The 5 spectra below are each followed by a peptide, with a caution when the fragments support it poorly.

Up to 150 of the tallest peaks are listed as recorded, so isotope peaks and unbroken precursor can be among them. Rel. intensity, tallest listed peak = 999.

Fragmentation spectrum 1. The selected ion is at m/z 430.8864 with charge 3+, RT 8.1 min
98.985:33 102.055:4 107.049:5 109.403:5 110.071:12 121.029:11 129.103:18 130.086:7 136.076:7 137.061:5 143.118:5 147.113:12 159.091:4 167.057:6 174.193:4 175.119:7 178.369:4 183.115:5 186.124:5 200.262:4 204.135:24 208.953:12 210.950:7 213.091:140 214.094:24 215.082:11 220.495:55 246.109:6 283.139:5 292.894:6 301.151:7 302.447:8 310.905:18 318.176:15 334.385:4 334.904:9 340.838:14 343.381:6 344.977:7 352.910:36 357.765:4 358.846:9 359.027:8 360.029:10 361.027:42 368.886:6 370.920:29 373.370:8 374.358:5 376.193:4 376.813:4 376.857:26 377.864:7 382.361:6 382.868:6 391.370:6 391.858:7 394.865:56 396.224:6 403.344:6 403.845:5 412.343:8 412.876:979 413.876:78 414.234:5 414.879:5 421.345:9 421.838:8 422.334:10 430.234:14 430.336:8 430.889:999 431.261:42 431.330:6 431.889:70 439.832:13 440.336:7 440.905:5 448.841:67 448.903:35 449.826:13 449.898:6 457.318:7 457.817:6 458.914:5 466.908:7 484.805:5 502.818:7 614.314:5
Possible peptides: not identified
Precursor neutral mass: 1289.637 Da

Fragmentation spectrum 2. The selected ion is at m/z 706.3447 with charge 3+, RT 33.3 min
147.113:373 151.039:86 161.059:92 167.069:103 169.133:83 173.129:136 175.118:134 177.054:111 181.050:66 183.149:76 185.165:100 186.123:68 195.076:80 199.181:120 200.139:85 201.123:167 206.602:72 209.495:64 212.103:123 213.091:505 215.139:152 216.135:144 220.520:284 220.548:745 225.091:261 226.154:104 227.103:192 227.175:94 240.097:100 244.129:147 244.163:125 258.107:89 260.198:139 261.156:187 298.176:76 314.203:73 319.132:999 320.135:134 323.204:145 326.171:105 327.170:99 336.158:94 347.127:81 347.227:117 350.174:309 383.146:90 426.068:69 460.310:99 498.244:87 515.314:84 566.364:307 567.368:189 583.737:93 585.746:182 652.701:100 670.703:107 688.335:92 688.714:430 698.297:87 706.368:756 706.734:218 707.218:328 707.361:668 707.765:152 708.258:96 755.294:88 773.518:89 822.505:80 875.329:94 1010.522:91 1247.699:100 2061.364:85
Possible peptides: unassigned
Precursor neutral mass: 2116.012 Da

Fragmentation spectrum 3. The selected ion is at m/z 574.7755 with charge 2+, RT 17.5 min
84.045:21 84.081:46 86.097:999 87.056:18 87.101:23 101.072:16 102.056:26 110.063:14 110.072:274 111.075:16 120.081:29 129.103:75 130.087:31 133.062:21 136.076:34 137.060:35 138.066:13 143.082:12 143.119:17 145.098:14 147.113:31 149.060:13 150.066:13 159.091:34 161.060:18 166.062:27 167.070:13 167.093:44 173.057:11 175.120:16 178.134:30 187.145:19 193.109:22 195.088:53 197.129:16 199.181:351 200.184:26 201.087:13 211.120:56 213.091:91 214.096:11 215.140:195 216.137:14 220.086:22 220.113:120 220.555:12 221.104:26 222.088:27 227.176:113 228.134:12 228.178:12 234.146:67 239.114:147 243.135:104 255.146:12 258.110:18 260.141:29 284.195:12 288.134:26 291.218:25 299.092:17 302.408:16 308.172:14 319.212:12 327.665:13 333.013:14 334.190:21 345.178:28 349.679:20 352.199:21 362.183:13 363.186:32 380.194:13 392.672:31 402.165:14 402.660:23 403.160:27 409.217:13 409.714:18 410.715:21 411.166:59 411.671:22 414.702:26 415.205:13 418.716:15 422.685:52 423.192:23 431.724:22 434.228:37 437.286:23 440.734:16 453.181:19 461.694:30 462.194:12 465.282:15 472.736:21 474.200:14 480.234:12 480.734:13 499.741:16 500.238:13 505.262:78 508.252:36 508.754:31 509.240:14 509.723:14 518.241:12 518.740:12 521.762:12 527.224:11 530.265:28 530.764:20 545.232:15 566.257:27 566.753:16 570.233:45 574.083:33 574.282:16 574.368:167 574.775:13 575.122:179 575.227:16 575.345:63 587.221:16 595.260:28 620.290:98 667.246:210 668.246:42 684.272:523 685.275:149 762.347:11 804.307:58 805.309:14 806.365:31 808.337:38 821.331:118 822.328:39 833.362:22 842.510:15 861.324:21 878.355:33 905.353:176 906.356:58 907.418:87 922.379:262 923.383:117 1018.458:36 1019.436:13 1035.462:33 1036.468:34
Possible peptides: no peptide assigned
Precursor neutral mass: 1147.536 Da

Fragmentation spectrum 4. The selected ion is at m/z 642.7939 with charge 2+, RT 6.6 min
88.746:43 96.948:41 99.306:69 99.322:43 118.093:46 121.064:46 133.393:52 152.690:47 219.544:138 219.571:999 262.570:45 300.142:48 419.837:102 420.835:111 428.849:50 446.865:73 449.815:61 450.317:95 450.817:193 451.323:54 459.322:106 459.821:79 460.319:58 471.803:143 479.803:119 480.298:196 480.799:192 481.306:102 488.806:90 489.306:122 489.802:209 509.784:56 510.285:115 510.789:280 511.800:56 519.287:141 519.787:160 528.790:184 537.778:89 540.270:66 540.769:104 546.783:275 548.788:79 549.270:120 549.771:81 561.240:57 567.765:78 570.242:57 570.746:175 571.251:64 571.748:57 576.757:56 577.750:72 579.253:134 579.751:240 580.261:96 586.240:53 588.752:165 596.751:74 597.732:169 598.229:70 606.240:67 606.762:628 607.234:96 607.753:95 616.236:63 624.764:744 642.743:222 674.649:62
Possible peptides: unknown
Precursor neutral mass: 1283.573 Da

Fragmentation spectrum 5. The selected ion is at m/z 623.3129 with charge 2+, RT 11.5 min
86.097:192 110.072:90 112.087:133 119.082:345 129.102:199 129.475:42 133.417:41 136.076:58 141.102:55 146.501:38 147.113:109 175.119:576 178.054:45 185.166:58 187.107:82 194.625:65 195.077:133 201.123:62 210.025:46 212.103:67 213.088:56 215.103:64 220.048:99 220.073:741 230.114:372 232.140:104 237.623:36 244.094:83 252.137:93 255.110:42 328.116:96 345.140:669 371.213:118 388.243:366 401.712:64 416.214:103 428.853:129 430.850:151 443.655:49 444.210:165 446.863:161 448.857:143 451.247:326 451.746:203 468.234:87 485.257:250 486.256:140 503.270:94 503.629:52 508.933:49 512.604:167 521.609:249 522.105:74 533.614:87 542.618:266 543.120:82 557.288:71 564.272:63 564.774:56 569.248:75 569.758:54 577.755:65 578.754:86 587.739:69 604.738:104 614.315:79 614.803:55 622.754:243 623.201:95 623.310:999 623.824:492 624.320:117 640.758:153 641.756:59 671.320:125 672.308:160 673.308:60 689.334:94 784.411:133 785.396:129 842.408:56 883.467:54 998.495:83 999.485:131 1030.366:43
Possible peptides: none found
Precursor neutral mass: 1244.611 Da

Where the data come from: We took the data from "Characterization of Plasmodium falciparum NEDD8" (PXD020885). Sample: Saccharomyces cerevisiae. Enzymatic digestion was performed using trypsin. The spectra come from Q Exactive HF, and fragmentation was by HCD.